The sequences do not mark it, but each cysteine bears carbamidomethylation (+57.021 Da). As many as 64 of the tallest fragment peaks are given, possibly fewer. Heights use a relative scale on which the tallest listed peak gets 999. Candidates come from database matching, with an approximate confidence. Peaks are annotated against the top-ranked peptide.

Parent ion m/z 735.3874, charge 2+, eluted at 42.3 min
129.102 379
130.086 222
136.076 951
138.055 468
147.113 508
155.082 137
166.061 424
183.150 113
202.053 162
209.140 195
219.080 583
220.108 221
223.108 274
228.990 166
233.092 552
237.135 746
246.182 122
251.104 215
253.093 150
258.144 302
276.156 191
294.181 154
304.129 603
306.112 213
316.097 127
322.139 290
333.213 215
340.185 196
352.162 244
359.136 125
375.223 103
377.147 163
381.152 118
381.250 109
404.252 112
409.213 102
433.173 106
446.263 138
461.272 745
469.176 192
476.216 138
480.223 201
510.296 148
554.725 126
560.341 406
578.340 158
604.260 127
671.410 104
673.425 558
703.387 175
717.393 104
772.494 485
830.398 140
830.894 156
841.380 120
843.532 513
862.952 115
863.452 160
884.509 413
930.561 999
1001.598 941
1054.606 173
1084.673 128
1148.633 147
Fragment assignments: [(147.113, "y1 +K"), (246.182, "y2 +V"), (333.213, "y3 +S"), (404.252, "y4 +A"), (461.272, "y5 +G"), (560.341, "y6 +V"), (673.425, "y7 +L"), (772.494, "y8 +V"), (843.532, "y9 +A"), (930.561, "y10 +S"), (1001.598, "y11 +A"), (1148.633, "y12 +M[Oxidation]"), (251.104, "b2 +YS"), (322.139, "b3 +A"), (469.176, "b4 +M[Oxidation]"), (129.102, "y1-H2O"), (130.086, "y1-NH3"), (233.092, "b2-H2O"), (304.129, "b3-H2O"), (476.216, "b5-CH4SO"), (223.108, "a2"), (703.387, "parent-CH4SO(2+)"), (219.080, "int(AM[Oxidation])"), (258.144, "int(SAV)"), (306.112, "int(SAM[Oxidation])"), (377.147, "int(SAM[Oxidation]A)"), (136.076, "immonium Y")]
Possible identities:
  YSAM[Oxidation]ASAVLVGASVK: 99%
Theoretical neutral mass: 1468.7596 Da
Matched intensity: 62%
Bond coverage: 13 of 14
Order not fixed by the main ion series: Y1-S2

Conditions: Experimental condition: organism: Metallosphaera javensis; material: whole cells; treatment: none (host monoculture). The peptides come from proteins digested with trypsin. The peptide ions were fragmented by HCD; the mass spectrometer was Orbitrap Exploris 480.